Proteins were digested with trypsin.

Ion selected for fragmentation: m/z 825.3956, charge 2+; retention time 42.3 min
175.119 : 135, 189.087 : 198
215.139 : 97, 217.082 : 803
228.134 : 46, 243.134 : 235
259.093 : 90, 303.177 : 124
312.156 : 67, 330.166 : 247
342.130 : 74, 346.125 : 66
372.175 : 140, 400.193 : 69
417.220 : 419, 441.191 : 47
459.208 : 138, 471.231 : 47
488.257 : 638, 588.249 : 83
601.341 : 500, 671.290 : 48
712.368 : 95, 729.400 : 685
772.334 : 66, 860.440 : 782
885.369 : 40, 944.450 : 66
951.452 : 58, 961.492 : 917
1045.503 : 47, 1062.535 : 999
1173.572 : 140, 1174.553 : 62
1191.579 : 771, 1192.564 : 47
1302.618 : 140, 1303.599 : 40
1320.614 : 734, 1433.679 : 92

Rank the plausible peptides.
1. SEIEETTMQLANQR (99%)

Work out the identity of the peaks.
175.119 y1 | 303.177 y2 | 417.220 y3 | 488.257 y4 | 601.341 y5 | 729.400 y6 | 860.440 y7 | 961.492 y8 | 1062.535 y9 | 1191.579 y10 | 1320.614 y11 | 217.082 b2 | 330.166 b3 | 459.208 b4 | 588.249 b5 | 400.193 y3-NH3 | 471.231 y4-NH3 | 712.368 y6-NH3 | 1045.503 y9-NH3 | 1173.572 y10-H2O | 1174.553 y10-NH3 | 1302.618 y11-H2O | 1303.599 y11-NH3 | 312.156 b3-H2O | 671.290 b6-H2O | 772.334 b7-H2O | 189.087 a2 | 215.139 internal EI-CO | 243.134 internal EI | 259.093 internal EE | 372.175 internal EIE

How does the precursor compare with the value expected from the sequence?
The calculated m/z is 825.3936, so the error is +2.4 ppm.

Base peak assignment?
The ion y9 gives the peak at m/z 1062.535; it corresponds to the last 9 residues (TTMQLANQR), charge 1+.